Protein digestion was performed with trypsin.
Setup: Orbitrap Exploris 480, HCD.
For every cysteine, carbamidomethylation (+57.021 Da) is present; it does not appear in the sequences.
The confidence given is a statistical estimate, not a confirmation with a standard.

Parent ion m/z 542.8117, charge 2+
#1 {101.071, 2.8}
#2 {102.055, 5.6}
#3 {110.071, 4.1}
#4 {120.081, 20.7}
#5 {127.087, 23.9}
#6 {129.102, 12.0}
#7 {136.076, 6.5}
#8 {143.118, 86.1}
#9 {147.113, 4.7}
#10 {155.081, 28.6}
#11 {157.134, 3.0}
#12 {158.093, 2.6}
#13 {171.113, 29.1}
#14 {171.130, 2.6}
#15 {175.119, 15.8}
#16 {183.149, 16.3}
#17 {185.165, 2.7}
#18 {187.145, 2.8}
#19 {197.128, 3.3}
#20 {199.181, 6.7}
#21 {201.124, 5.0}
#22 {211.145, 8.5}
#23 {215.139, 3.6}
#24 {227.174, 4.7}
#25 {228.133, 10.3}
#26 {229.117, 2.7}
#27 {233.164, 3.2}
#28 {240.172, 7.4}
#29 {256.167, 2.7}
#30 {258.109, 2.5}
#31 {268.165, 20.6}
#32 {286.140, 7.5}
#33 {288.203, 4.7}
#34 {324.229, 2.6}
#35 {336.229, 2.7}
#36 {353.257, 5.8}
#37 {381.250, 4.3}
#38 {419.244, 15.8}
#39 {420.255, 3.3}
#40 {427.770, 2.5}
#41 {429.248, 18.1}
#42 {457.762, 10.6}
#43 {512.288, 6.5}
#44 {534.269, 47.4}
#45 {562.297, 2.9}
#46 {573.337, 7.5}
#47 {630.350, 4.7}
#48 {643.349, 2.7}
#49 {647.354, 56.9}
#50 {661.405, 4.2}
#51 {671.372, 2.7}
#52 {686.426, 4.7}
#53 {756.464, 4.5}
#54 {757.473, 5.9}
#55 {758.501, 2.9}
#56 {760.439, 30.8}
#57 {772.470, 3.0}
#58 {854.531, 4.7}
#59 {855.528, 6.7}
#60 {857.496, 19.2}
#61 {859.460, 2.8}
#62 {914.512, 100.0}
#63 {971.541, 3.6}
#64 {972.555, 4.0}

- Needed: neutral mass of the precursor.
  1083.609 Da [(m/z − 1.00728) × 2].

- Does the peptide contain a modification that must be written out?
  None to report.

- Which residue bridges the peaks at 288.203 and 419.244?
  Between the peaks lies a gap of 131.041, matching methionine (M), for which the residue mass is 131.040.

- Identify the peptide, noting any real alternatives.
  1. AVGPLLDMLR	99%

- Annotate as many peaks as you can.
  int GP-CO (127.087), a2 (143.118), int GP (155.081), y1-NH3 (158.093), b2 (171.113), y1 (175.119), int PL-CO (183.149), int LL-CO (199.181), int LD-CO (201.124), int PL (211.145), int LL (227.174), b3 (228.133), int LD (229.117), int GPL (268.165), y2 (288.203), int PLL (324.229), int GPLL (381.250), y3 (419.244), y7++ (429.248), y8++ (457.762), y4 (534.269), y5 (647.354), y6 (760.439), y7 (857.496), y8 (914.512)

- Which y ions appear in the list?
  y1, y2, y3, y4, y5, y6, y7 and y8.

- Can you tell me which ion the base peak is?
  m/z 914.512 corresponds to y8, i.e. the last 8 residues (GPLLDMLR), charge 1+.